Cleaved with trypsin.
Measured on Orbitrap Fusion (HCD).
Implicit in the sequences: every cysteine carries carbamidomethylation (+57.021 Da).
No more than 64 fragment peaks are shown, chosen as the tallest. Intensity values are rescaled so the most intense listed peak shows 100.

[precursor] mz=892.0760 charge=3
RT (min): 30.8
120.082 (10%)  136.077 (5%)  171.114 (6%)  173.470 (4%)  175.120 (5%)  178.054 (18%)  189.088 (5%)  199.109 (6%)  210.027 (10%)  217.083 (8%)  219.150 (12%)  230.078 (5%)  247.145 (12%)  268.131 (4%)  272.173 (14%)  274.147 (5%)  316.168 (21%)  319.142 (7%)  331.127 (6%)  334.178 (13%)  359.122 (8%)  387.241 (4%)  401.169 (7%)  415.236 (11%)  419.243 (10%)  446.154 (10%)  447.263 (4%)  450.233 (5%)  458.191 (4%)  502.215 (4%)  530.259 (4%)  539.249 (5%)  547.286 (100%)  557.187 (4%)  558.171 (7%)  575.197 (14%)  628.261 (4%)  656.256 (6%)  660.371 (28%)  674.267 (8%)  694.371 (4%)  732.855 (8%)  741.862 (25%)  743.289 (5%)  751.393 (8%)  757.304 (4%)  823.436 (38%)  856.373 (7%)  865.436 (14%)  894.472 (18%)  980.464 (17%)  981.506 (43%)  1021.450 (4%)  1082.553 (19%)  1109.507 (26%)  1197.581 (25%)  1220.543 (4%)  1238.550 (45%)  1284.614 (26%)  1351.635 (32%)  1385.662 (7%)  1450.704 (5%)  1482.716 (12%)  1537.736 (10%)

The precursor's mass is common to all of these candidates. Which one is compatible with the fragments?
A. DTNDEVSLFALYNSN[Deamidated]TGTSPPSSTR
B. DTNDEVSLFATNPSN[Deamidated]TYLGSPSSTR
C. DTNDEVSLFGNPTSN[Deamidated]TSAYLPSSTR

Answer: C
The b and y ions that match come to 10 for A, 10 for B and 20 for C.

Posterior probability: 99%
Fragment ions:
- y5, 547.286
- y9, 981.506
- y7, 823.436
- y6, 660.371
- y12, 1284.614
- y11, 1197.581
- y14²⁺, 741.862
- y10, 1082.553
- y8, 894.472
- b5, 575.197
- y14, 1482.716
- imm(F), 120.082
- b4, 446.154
- NDE internal, 359.122
- b6, 674.267
- y14-H2O²⁺, 732.855
- b2, 217.083
- b8-H2O, 856.373
- y13, 1385.662
- FGN internal, 319.142
- b5-NH3, 558.171
- PTSN[Deamidated] internal, 401.169
- b6-H2O, 656.256
- PT internal, 199.109
- PT-CO internal, 171.114
- b3, 331.127
- imm(Y), 136.077
- a2, 189.088
- ND internal, 230.078
- y5²⁺, 274.147
- b7-H2O, 743.289
- y1, 175.120
- y4, 450.233
- b5-H2O, 557.187
- y5-NH3, 530.259
- VSLF internal, 447.263
- NDEV internal, 458.191
- b9, 1021.450
- PTSN[Deamidated]T internal, 502.215